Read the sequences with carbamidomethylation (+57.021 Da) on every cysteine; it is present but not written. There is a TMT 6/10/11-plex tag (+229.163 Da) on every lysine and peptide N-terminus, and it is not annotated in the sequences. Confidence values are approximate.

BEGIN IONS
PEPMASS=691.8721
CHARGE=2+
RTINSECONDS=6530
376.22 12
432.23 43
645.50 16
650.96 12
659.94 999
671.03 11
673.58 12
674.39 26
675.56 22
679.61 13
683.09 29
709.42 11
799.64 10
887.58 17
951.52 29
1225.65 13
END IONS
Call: SDLEWM[Oxidation]K
P(correct): 90%
Other candidates: none found
Mods: oxidation on M6
Elemental formula: C56[13C]8H101N11[15N]2O18S
Monoisotopic mass: 1381.7317 Da
Error: -1.5 ppm
Backbone bonds with an ion: 3 of 6
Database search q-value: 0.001
Source protein: Nebulin (Neb, A0A571BF58)
Location: 4353-4359
Species: Mus musculus
Precursor neutral mass: 1381.730 Da
Peak annotations: y1+ = 376.22, y3+ = 709.42, y5+ = 951.52, b2+ = 432.23, b4+ = 674.39, precursor-H2O++ = 683.09

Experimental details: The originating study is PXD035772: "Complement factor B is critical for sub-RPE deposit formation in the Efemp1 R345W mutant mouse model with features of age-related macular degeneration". Sample from Mus musculus. Proteins were digested with trypsin. Acquisition: CID on Orbitrap Fusion Lumos. MS2 resolution: low (0.5 m/z tolerance).